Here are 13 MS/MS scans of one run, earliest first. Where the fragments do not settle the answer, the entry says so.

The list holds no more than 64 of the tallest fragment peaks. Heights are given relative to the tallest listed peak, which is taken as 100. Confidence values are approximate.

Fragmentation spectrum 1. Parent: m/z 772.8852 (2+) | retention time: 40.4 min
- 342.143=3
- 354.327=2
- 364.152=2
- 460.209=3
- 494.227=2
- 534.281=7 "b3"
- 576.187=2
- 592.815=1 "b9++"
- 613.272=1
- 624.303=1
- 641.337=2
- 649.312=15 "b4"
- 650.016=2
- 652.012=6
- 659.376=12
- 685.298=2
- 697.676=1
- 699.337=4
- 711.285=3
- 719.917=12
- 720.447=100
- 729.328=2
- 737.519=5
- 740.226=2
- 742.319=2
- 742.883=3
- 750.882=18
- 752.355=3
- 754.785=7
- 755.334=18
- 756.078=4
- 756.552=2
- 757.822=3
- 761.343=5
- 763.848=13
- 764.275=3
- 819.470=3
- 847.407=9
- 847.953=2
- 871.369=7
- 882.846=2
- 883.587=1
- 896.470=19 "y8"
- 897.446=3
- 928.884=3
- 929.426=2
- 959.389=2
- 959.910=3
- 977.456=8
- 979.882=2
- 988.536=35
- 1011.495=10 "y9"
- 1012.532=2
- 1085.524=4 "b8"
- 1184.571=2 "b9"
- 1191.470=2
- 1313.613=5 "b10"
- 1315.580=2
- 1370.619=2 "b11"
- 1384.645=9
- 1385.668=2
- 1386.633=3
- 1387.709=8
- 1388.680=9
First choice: (tmtpro)-GGDDGIHEVEGR
Reliability: highly likely, 90%
Also possible: none found
Mods: a TMTpro tag on the N-terminus
Precursor error: +0.5 ppm

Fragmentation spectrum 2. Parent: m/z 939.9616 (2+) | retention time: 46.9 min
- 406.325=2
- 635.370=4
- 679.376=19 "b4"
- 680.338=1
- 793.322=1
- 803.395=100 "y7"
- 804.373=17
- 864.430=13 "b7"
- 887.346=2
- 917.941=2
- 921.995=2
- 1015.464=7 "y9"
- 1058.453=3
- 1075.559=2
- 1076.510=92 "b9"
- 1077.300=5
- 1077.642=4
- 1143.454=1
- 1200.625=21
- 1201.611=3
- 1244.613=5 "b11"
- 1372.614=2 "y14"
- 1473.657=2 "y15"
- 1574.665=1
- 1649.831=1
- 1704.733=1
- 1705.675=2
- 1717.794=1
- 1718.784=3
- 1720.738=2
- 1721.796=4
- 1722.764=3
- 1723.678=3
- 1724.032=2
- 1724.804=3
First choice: (tmtpro)-TTGDGGAPDPAPYAER
Reliability: highly likely, 90%
Also possible: none found
Mods: a TMTpro tag on the N-terminus
Precursor error: +0.3 ppm

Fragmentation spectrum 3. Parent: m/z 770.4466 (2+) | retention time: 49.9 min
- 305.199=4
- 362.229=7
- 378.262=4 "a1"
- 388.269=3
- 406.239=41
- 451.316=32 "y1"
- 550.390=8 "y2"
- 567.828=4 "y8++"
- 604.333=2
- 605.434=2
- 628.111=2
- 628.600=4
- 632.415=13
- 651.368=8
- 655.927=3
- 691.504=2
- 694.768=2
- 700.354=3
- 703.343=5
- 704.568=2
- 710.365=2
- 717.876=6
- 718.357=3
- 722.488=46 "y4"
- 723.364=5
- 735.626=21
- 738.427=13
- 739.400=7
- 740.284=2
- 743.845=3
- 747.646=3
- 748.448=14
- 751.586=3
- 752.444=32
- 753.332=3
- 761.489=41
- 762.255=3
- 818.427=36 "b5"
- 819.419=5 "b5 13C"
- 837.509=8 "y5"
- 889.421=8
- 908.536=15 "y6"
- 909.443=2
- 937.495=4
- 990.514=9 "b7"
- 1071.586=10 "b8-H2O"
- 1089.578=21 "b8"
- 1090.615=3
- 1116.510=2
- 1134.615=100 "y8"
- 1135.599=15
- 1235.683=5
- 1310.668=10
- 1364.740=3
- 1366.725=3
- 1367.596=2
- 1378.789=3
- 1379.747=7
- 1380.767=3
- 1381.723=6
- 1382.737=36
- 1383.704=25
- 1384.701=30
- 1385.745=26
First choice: (tmtpro)-TPEADATVK(tmtpro)
Reliability: almost certain, 99%
Also possible: none found
Mods: a TMTpro tag on the N-terminus and a TMTpro tag on K9
Precursor error: -1.0 ppm

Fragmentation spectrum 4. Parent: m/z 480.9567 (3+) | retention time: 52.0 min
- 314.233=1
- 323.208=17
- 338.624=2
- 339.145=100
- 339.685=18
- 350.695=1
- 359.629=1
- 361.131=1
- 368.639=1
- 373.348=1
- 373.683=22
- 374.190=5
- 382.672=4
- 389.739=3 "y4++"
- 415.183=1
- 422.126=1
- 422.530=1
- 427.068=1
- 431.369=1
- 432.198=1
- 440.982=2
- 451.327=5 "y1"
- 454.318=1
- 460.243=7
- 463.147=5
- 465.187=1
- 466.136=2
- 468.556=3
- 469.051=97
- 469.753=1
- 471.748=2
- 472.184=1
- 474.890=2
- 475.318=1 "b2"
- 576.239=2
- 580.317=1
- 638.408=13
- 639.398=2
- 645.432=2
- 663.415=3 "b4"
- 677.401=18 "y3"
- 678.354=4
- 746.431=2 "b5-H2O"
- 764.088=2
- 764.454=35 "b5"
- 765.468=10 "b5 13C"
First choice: (tmtpro)-IGTSTPEK(tmtpro)
Reliability: almost certain, 99%
Also possible: none found
Mods: a TMTpro tag on the N-terminus and a TMTpro tag on K8
Precursor error: +0.1 ppm

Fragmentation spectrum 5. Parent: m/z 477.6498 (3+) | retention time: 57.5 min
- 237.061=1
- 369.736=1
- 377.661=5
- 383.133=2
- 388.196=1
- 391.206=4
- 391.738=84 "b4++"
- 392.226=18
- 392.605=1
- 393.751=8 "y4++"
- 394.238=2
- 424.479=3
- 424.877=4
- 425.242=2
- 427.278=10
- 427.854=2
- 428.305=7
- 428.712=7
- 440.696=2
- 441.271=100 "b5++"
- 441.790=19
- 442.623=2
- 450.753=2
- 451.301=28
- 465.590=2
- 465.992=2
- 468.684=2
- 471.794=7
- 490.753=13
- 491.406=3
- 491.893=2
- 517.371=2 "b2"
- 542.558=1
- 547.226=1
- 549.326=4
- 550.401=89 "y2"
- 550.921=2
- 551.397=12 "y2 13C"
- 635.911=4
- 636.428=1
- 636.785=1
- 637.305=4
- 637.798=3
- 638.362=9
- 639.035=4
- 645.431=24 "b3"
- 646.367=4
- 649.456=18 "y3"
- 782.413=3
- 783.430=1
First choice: (tmtpro)-VLQHVVK(tmtpro)
Reliability: highly likely, 95%
Also possible: none found
Mods: a TMTpro tag on the N-terminus and a TMTpro tag on K7
Precursor error: +0.7 ppm

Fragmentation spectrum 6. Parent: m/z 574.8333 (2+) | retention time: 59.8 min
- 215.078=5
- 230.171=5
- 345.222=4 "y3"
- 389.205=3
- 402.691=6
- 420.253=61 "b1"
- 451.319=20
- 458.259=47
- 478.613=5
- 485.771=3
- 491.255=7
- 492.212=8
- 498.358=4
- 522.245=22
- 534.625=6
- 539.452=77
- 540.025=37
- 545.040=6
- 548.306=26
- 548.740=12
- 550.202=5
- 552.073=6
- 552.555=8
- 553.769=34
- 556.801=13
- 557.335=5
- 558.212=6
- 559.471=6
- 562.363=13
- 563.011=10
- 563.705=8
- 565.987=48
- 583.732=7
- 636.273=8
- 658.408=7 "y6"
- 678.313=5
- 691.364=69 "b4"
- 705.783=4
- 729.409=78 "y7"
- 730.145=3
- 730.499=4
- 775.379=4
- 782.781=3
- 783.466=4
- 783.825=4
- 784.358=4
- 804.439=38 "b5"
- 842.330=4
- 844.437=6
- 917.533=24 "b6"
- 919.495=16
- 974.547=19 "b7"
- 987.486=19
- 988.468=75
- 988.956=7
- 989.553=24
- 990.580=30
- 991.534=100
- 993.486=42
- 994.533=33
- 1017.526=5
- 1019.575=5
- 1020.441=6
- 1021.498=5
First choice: (tmtpro)-DAAELIGR
Reliability: almost certain, 99%
Also possible: none found
Mods: a TMTpro tag on the N-terminus
Precursor error: -0.1 ppm

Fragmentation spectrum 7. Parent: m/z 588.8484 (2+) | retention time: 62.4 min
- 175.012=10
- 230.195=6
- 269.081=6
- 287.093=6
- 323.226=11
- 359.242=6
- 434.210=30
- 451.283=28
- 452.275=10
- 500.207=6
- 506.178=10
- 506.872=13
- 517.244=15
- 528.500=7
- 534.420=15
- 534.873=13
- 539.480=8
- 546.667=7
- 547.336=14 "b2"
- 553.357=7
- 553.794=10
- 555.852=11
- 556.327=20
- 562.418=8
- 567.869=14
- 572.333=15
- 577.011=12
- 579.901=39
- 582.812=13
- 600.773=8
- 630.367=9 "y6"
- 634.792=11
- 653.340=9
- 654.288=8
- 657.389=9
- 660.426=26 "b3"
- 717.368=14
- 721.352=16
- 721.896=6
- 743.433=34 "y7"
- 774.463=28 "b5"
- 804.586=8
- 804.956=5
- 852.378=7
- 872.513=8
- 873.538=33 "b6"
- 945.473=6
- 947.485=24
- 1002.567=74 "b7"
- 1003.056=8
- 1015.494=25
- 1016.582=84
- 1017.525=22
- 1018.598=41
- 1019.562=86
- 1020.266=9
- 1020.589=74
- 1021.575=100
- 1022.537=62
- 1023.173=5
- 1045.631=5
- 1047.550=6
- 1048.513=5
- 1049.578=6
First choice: (tmtpro)-ELLGGVER
Reliability: almost certain, 99%
Also possible: none found
Mods: a TMTpro tag on the N-terminus
Precursor error: -1.0 ppm

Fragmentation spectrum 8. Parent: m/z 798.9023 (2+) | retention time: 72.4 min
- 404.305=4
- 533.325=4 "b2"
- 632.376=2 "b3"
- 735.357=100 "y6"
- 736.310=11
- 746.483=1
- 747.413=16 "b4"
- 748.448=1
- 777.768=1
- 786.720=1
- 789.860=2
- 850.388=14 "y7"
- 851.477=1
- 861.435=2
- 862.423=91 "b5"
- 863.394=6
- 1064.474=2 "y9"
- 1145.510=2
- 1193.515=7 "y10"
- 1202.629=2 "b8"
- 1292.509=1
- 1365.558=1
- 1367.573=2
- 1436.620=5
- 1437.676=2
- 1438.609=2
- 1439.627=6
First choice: (tmtpro)-VEVDDPWGYGR
Reliability: almost certain, 99%
Also possible: none found
Mods: a TMTpro tag on the N-terminus
Precursor error: -0.3 ppm

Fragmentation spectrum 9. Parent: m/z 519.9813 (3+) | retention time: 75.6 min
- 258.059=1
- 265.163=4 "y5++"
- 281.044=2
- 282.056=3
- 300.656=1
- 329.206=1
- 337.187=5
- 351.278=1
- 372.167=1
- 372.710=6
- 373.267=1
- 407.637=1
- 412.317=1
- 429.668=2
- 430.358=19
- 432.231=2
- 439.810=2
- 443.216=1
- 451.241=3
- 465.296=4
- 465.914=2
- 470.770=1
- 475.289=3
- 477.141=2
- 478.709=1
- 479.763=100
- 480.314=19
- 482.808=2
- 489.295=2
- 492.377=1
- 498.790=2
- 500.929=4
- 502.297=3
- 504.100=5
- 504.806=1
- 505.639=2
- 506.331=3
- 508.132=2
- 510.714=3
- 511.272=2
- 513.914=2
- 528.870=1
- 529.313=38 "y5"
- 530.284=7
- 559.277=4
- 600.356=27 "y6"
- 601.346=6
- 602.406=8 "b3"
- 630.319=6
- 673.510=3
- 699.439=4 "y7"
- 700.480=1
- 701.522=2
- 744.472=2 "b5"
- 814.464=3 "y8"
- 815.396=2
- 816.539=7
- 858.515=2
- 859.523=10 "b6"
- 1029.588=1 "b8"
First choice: (tmtpro)-LLAAADVAPSAVR
Reliability: highly likely, 90%
Also possible: none found
Mods: a TMTpro tag on the N-terminus
Precursor error: +0.6 ppm

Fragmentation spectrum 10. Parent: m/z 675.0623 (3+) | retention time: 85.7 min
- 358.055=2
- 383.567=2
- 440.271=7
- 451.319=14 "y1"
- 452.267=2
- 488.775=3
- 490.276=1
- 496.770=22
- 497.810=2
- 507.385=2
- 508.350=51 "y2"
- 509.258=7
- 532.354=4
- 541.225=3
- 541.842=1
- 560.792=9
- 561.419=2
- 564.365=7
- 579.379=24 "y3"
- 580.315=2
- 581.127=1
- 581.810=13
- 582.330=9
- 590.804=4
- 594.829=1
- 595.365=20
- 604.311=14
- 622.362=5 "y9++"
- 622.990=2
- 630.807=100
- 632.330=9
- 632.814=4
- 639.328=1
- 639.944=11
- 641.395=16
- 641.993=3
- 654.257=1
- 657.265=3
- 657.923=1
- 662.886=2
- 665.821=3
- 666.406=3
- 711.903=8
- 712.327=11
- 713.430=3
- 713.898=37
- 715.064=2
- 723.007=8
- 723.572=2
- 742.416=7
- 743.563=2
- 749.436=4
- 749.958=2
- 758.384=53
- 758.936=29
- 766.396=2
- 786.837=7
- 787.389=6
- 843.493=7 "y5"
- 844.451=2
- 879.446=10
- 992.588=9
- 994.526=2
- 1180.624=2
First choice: (tmtpro)-SFALGTLSVTYAGK(tmtpro)
Reliability: highly likely, 90%
Also possible: none found
Mods: a TMTpro tag on the N-terminus and a TMTpro tag on K14
Precursor error: +0.2 ppm

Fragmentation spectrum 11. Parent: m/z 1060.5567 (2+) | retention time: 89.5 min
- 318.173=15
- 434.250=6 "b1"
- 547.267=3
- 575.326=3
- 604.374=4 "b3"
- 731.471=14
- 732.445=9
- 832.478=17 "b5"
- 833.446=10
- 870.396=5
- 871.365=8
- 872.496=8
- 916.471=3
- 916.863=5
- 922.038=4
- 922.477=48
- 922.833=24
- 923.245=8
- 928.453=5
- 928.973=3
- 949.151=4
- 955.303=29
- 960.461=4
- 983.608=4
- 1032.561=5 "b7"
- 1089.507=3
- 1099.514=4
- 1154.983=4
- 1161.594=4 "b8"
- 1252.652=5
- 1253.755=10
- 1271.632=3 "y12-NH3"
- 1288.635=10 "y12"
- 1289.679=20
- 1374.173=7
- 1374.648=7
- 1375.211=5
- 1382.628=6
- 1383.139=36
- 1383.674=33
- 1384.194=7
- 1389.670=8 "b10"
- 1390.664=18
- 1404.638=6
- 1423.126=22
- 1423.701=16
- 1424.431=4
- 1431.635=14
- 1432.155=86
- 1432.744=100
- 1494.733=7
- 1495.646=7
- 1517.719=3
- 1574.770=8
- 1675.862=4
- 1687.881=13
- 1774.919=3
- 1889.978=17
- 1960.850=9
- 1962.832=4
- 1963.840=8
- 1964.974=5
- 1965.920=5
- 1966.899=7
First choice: (tmtpro)-ELGLDAEELDTALVDGR
Reliability: highly likely, 90%
Also possible: none found
Mods: a TMTpro tag on the N-terminus
Precursor error: +0.9 ppm

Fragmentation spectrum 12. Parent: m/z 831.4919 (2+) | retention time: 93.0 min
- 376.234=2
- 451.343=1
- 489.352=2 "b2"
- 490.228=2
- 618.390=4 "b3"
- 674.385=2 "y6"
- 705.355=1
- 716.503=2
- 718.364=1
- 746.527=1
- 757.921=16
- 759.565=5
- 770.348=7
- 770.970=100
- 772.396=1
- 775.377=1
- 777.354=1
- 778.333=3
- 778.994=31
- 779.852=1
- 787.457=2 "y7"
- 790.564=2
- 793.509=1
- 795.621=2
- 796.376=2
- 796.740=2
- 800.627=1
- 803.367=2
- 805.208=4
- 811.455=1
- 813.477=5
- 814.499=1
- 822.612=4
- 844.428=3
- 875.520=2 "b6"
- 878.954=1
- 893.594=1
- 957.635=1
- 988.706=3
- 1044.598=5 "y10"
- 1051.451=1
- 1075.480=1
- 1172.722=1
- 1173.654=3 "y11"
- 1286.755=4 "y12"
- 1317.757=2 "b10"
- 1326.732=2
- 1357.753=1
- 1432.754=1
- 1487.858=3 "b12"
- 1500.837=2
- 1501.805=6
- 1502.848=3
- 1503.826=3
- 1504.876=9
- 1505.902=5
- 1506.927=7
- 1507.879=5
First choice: (tmtpro)-ALESLGISLEAVR
Reliability: highly likely, 90%
Also possible: none found
Mods: a TMTpro tag on the N-terminus
Precursor error: +0.5 ppm

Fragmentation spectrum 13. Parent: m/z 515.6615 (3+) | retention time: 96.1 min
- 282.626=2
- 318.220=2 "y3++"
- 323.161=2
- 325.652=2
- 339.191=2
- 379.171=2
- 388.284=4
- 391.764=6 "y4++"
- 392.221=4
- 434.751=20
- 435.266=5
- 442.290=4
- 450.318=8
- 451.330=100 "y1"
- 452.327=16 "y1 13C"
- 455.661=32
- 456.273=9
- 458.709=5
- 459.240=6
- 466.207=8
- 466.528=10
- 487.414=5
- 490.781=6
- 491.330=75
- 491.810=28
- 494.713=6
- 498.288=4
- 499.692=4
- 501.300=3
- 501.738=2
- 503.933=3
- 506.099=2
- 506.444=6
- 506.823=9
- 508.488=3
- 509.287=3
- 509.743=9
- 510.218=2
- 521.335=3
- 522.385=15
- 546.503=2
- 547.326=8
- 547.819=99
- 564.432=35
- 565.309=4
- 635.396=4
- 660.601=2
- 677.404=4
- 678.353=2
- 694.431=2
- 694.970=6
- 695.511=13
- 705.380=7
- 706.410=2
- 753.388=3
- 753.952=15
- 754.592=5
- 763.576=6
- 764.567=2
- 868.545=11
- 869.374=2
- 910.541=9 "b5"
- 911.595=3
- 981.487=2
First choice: (tmtpro)-TFPIFLAK(tmtpro)
Reliability: more likely than not, 70%
Also possible: none found

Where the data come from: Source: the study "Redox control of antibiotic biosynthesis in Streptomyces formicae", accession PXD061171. Species of origin: Streptomyces formicae. The sample: material: whole-cell biomass; medium: SFM agar; time: 5 days growth. Protein cleavage by trypsin. Data were collected with CID fragmentation on Orbitrap Eclipse.